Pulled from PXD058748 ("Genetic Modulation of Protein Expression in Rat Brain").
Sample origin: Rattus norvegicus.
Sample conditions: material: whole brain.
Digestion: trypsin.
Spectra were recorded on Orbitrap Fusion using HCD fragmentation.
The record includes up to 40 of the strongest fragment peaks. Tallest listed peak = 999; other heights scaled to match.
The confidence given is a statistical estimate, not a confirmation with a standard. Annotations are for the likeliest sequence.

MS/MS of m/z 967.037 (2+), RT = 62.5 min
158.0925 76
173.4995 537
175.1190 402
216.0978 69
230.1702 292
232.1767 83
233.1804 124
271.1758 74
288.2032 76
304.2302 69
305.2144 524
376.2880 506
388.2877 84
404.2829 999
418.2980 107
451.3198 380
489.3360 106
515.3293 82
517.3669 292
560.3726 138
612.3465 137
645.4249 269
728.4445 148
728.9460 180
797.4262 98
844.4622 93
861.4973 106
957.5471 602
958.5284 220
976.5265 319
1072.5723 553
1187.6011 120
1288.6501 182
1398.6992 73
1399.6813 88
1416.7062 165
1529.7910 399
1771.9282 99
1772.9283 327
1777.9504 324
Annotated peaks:
404.2829,b1
957.5471,y8
1072.5723,y9
305.2144,tag ion
376.2880,a1
175.1190,y1
1529.7910,y13
976.5265,b6
517.3669,b2
645.4249,b3
958.5284,p-NH3^2+
1288.6501,y11
1416.7062,y12
612.3465,y5-NH3
1187.6011,y10
861.4973,b5
844.4622,y7
1399.6813,y12-NH3
515.3293,y4
158.0925,y1-NH3
288.2032,y2
271.1758,y2-NH3
1398.6992,y12-H2O
216.0978,internal-TN
Top hit: (tmtpro)-VLQTDDITNNQVLR
Estimated confidence: confident, 99%
Other contenders: nothing close
PTMs: a TMTpro tag on the N-terminus
Calculated monoisotopic mass: 1932.0601 Da
Intensity explained: 67%
Cleavages seen: 10 of 13
Order not shown by the fragments: T8-N10, Q11-V12